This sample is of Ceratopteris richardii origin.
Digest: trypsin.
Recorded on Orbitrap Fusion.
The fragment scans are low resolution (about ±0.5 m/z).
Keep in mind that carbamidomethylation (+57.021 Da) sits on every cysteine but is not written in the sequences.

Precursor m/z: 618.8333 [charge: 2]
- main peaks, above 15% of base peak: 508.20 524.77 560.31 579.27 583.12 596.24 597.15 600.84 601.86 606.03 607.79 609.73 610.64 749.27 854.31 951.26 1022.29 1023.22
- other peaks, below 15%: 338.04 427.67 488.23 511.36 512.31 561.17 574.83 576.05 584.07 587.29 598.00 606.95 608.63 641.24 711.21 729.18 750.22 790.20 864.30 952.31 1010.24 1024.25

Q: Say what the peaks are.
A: 338.04 [y2], 508.20 [y4], 579.27 [y5], 749.27 [y7], 864.30 [y8], 951.26 [y9], 1022.29 [y10], 488.23 [b5], 729.18 [b8], 711.21 [b8-H2O], 609.73 [p-H2O^2], 750.22 [y7+i], 952.31 [y9+i], 1023.22 [y10+i]

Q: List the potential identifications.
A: TLASDGLAGLYR
Confidence: probable, 85%
Not ruled out: TLASDGIAGLYR (unlikely, 15%)
The I/L forms fit the peaks equally well.

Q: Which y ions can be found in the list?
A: y2, y4, y5, y7, y8, y9 and y10.

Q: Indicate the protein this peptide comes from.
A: ADP/ATP translocase (KP509_09G042900, A0A8T2TZU9), residues 239 to 250 (not unique: other genes encoding it, 2).

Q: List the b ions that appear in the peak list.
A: b5 and b8.

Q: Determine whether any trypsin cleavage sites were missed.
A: It has none.